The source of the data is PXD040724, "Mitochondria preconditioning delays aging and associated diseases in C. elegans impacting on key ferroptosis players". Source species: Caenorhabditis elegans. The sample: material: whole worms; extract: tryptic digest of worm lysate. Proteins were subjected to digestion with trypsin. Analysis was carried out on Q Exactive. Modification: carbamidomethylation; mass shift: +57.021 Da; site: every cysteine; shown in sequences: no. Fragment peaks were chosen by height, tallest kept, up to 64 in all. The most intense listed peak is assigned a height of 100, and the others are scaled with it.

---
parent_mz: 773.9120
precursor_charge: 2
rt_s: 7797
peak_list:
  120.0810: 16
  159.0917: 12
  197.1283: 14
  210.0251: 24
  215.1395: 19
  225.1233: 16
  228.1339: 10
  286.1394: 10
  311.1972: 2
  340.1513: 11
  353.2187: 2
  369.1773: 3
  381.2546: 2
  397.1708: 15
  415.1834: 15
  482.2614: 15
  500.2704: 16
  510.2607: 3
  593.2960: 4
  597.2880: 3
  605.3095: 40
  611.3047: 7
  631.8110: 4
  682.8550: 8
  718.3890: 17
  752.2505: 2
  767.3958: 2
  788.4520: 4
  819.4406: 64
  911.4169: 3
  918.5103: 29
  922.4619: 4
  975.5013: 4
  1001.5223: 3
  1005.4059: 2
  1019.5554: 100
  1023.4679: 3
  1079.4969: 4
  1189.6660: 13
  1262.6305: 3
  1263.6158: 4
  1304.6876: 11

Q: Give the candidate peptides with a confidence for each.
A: ELDGITVTLPTMTR
Probability correct: 99%

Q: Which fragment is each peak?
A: 605.3095 -> y5 | 718.3890 -> y6 | 819.4406 -> y7 | 918.5103 -> y8 | 1019.5554 -> y9 | 1189.6660 -> y11 | 1304.6876 -> y12 | 415.1834 -> b4 | 225.1233 -> b2-H2O | 340.1513 -> b3-H2O | 397.1708 -> b4-H2O | 510.2607 -> b5-H2O | 611.3047 -> b6-H2O | 215.1395 -> a2 | 286.1394 -> int(LDG)

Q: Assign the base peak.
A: m/z 1019.5554 is due to y9, that is, the last 9 residues (TVTLPTMTR), charge 1+.

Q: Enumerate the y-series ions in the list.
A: y5, y6, y7, y8, y9, y11 and y12.